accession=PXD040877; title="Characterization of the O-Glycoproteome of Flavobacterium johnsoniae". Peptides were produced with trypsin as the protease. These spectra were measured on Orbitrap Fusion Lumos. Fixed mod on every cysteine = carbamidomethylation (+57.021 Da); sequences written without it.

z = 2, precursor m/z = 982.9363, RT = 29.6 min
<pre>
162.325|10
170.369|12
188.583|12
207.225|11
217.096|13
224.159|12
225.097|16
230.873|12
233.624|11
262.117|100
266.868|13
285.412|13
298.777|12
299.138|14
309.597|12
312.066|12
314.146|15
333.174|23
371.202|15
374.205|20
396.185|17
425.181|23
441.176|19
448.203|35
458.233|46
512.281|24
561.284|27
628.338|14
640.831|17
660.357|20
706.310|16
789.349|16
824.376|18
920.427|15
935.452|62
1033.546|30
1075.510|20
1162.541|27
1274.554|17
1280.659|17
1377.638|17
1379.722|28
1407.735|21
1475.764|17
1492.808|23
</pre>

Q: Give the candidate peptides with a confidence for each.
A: FNYYSQSAFNDAVSHSK (confidence 0.99)

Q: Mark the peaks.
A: 371.202 is y3 +HSK, 458.233 is y4 +S, 628.338 is y6 +AV, 1075.510 is y10, 1162.541 is y11 +S, 1377.638 is y13 +SQ, 262.117 is b2 +FN, 425.181 is b3 +Y, 441.176 is internal NYY

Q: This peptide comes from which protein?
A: SusC-like TonB-dependent receptor (Fjoh_4095, A5FCH0), residues 253 to 269.

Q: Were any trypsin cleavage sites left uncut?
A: No site was missed.

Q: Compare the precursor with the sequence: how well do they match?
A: By calculation the m/z is 982.9423, which means an error of -6.1 ppm.